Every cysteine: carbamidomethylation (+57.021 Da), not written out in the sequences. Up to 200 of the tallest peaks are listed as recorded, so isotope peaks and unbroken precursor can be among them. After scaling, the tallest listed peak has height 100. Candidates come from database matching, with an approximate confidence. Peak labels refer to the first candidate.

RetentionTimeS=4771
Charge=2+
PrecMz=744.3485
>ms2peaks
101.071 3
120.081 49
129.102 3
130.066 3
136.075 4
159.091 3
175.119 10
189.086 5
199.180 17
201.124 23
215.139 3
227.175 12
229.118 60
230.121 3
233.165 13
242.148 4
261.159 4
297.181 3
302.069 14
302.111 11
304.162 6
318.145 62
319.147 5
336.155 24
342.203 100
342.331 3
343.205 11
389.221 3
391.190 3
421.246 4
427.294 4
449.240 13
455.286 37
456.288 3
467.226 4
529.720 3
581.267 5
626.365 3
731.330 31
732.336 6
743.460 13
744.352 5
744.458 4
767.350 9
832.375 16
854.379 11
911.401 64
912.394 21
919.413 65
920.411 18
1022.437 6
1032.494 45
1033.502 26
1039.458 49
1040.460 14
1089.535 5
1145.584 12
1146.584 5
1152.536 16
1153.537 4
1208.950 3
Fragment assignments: y1 at 175.119, y2 at 304.162, y3 at 467.226, y4 at 581.267, y5 at 767.350, y6 at 854.379, y7 at 911.401, y8 at 1039.458, y9 at 1152.536, b2 at 189.086, b3 at 336.155, b4 at 449.240, y8-NH3 at 1022.437, b3-H2O at 318.145, a4 at 421.246, precursor 2+ at 744.352, FL-CO internal at 233.165, LQ internal at 242.148, FL internal at 261.159, FLQ internal at 389.221, Q immonium at 101.071, F immonium at 120.081, Y immonium at 136.075, W immonium at 159.091, b3-H2O M+1 at 319.147, y8 M+1 at 1040.460, y9 M+1 at 1153.537
Matches:
* STFLQGSWNYER 99%
PTMs: none; Formula: C67H94N18O21; Precursor error: -1.1 ppm; Share of listed intensity explained: 41%; Stretches of unproven order: S1-T2
Further peaks fit a co-eluting peptide: DILIISTPQDESR [z=2] - b2 at 229.118, b3 at 342.203, b4 at 455.286, y6 at 731.330, y7 at 832.375, y8 at 919.413, y9 at 1032.494, y10 at 1145.584

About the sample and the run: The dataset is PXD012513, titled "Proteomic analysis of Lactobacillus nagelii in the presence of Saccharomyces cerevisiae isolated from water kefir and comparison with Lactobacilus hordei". The sample: organism: Liquorilactobacillus hordei; strain: TMW 1.1822; material: whole culture cells; treatment: none (single culture); time: 10 hour; medium: water kefir medium. Digestion was done with trypsin. The instrument in this experiment was Q Exactive HF; ions were fragmented by HCD.